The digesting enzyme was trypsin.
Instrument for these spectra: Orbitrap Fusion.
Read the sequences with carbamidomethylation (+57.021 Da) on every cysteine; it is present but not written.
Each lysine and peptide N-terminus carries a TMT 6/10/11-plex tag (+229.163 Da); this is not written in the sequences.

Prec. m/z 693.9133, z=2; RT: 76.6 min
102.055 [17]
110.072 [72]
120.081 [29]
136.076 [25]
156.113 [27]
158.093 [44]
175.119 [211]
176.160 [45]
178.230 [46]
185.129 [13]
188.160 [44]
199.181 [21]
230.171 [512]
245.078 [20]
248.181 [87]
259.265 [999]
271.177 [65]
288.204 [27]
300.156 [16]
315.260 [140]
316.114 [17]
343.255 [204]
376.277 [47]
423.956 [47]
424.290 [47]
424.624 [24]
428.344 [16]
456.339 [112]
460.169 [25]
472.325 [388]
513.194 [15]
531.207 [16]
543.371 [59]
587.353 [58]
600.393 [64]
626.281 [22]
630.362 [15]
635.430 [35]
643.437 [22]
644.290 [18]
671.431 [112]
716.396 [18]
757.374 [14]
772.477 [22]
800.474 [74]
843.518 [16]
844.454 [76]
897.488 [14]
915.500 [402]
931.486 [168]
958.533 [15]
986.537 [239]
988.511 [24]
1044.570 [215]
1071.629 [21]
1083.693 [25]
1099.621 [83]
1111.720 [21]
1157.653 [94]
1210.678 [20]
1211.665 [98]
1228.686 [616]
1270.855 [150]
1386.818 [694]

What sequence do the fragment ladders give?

The precursor at m/z 693.9133 with charge 2+ has a neutral mass of 1385.812 Da.

The y ladder begins at 19.018 (water plus a proton) and is read from the C-terminus:
y1 175.119: +156.101 = R
y2 288.204: +113.085 = L/I
y4 472.325: +184.121 = a gap consistent with A + L/I
y5 587.353: +115.028 = D
y6 716.396: +129.043 = E
y? 844.454: +128.058 = a gap consistent with Q, or A + G
y? 931.486: +87.032 = S
y? 1044.570: +113.084 = L/I
Subtracting the last y ion from MH+: 342.25 = L/I with the terminal +229.16

b series | from N-terminus | start H+ (1.007):
b1 343.255: +342.248 = L/I with the terminal +229.16
b2 456.339: +113.084 = L/I
b3 543.371: +87.032 = S
b4 600.393: +57.022 = G
b5 671.431: +71.038 = A
b6 800.474: +129.043 = E
b7 915.500: +115.026 = D
b8 986.537: +71.037 = A
b9 1099.621: +113.084 = L/I
Last b ion to MH+ minus water: 269.19 = a gap consistent with L/I + R

Peptide match LLSGAEDALLR; calc. mass 1385.808 Da. These steps cannot tell L from I.

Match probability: 99%
Marked peaks:
102.055	Imm-E
158.093	y1-NH3+
175.119	y1+
185.129	internal-AL
230.171	whole tag
245.078	internal-ED
271.177	y2-NH3+
288.204	y2+
300.156	internal-DAL
315.260	a1+
316.114	internal-AED
343.255	b1+
428.344	a2+
456.339	b2+
472.325	y4+
543.371	b3+
587.353	y5+
600.393	b4+
643.437	a5+
671.431	b5+
716.396	y6+
772.477	a6+
800.474	b6+
844.454	y8+
897.488	b7-H2O+
915.500	b7+
931.486	y9+
986.537	b8+
1044.570	y10+
1071.629	a9+
1099.621	b9+
1386.818	p+